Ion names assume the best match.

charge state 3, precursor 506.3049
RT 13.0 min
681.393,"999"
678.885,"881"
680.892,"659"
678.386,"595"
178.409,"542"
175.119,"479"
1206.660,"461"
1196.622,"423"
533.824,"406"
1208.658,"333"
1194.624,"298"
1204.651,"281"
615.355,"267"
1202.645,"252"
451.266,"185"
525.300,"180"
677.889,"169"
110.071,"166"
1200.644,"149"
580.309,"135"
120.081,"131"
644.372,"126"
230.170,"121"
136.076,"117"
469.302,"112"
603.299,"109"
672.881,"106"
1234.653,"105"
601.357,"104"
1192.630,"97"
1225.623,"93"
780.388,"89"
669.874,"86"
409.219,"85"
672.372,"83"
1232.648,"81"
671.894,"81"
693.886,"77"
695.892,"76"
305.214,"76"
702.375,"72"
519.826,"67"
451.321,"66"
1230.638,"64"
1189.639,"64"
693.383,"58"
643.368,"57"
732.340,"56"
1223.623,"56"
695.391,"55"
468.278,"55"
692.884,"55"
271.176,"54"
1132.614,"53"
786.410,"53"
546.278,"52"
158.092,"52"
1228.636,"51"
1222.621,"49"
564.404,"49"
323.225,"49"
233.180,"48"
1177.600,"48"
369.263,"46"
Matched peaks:
ion	m/z
y1	175.119
b4^2	533.824
b5^2	615.355
y3	451.266
y4	580.309
imm(Y)	136.076
b3^2	469.302
y6	780.388
b6^2	671.894
cleaved tag	305.214
y2-17	271.176
y1-17	158.092
b1^2	369.263
Sequences that fit:
#1 (tmtpro)-K(tmtpro)AEEYLR: 98%
Mods: a TMTpro tag on the N-terminus and a TMTpro tag on K1
Molecular formula: C56[13C]14H115N13[15N]4O19
Monoisotopic mass: 1515.8906 Da
Mass error: +1.5 ppm
Share of listed intensity explained: 19%
Bonds covered: 5 of 6
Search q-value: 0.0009
Stretches of unproven order: A2-E3

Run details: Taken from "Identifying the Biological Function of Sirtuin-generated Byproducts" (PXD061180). Sample species: Homo sapiens. Recorded for this sample: strain: HCT116; material: cell lysate; extract: soluble fraction after 48-58 °C heat gradient; multiplexed treatments: water control, O-acetyl-ADP-ribose, ADP-ribose, nicotinamide, NAD, AMP (1 mM each). The sample was digested using trypsin. The measurements used Orbitrap Fusion Lumos as the mass spectrometer and HCD for fragmentation.